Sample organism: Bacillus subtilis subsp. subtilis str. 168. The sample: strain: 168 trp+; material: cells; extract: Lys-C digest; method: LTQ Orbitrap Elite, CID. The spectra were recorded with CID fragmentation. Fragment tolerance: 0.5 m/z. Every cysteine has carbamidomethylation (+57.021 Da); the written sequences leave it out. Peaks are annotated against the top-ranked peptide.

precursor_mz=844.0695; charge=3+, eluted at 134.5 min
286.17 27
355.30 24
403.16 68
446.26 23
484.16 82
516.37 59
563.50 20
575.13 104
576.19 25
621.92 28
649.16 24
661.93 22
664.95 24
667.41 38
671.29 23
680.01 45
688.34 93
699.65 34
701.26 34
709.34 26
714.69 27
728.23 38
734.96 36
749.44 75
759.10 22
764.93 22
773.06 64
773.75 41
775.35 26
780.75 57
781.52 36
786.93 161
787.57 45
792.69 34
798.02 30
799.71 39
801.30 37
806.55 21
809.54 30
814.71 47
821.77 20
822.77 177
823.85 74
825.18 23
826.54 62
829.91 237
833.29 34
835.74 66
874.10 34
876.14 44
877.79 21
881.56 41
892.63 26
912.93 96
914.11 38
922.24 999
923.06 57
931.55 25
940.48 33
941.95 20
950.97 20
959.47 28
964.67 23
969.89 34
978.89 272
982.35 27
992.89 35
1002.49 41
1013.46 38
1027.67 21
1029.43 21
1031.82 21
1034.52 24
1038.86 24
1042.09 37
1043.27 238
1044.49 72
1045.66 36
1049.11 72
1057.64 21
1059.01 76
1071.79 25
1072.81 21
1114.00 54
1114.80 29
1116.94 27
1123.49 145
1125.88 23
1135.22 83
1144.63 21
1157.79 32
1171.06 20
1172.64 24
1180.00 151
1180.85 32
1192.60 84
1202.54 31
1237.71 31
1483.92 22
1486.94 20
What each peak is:
m/z 667.41: y5
m/z 881.56: y7
m/z 1202.54: y10
m/z 680.01: y11++
m/z 773.06: y12++
m/z 829.91: y13++
m/z 922.24: y15++
m/z 978.89: y16++
m/z 1043.27: y17++
m/z 1123.49: y18++
m/z 1180.00: y19++
m/z 786.93: y19+++
m/z 286.17: b2
m/z 446.26: b3
m/z 575.13: b4
m/z 688.34: b5
m/z 1192.60: b19++
m/z 912.93: y15-H2O++
m/z 576.19: b4 13C
Matches:
#1 [Carbamyl]-ELCELPSNWRSAYTLDEYLK 0.85
#2 none of these 0.15
Modifications: carbamylation on the N-terminus
Precursor mass error: +0.8 ppm
Share of listed intensity explained: 49%
Backbone bonds with an ion: 12 of 19
Neutral mass: 2529.187 Da
Order taken from the database: P6-S7, S11-Y13, T14-L15, D16-L19